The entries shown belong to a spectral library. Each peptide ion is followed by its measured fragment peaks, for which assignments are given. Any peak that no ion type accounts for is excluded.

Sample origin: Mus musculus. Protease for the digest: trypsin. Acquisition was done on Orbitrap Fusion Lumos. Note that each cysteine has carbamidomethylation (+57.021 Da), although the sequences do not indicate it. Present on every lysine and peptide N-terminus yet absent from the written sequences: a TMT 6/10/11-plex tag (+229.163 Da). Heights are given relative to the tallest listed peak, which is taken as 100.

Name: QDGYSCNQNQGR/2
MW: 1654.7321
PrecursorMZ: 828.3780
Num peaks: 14
158.093 40 y1-NH3
175.119 72 y1
230.171 100 tag ion
330.235 24 a1
358.229 49 b1
360.201 17 y3
473.256 81 b2
530.278 22 b3
665.346 27 a4
693.341 31 b4
752.376 17 a5
780.374 23 b5
1054.451 24 b7
1183.490 99 y10
P(correct): 99%

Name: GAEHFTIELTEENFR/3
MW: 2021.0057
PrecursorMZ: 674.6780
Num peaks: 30
120.081 63 imm F
158.093 10 y1-NH3
175.119 24 y1
187.144 18 internal-TI-CO
197.129 6 internal-TI-H2O
213.087 14 internal-TE-H2O
215.139 7 internal-TI
216.098 6 internal-EN-CO
226.083 7 internal-EN-H2O
230.170 85 tag ion
231.098 8 internal-TE
243.134 11 internal-IE
244.093 11 internal-EN
249.123 8 internal-FT
287.192 11 b1
312.669 40 b4++
330.234 8 a2
358.229 19 b2
427.722 37 b6-H2O++
436.230 10 y3
436.728 22 b6++
459.277 20 a3
487.272 100 b3
565.274 9 y4
596.335 14 a4
624.330 37 b4
795.365 15 y6
908.450 12 y7
1019.481 6 y8-H2O
1037.492 17 y8
P(correct): 99%

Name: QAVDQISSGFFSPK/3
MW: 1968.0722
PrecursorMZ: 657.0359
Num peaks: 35
120.081 66 imm F
201.124 2 internal-IS
207.113 3 internal-FS-CO
215.103 2 internal-VD
230.171 31 tag ion
235.108 4 internal-FS
237.168 15 y2++
244.093 9 internal-DQ
330.235 4 a1
358.230 17 b1
376.277 43 y1
401.272 4 a2
429.267 36 b2
473.330 100 y2
500.341 5 a3
528.336 41 b3
542.351 5 y3-H2O
560.362 39 y3
643.363 65 b4
689.420 3 y4-H2O
707.431 24 y4
743.427 13 a5
771.422 99 b5
854.499 5 y5
856.511 4 a6
884.506 14 b6
911.521 5 y6
953.527 5 b7-H2O
971.538 5 b7
998.552 3 y7
1040.559 3 b8-H2O
1058.569 3 b8
1085.584 4 y8
1097.580 5 b9-H2O
1115.591 11 b9
P(correct): 99%

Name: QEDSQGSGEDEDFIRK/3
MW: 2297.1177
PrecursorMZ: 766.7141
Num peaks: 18
120.081 11 imm F
230.170 100 tag ion
358.229 30 b1
376.276 43 y1
396.768 58 y4++
487.272 16 b2
515.351 13 y2-NH3
518.803 40 y6++
576.317 15 y7++
602.298 47 b3
689.331 12 b4
789.398 12 a5
792.528 19 y4
817.388 24 b5
848.920 17 y13++
1262.533 17 b10
1481.742 15 y11
1506.606 17 b12
P(correct): 99%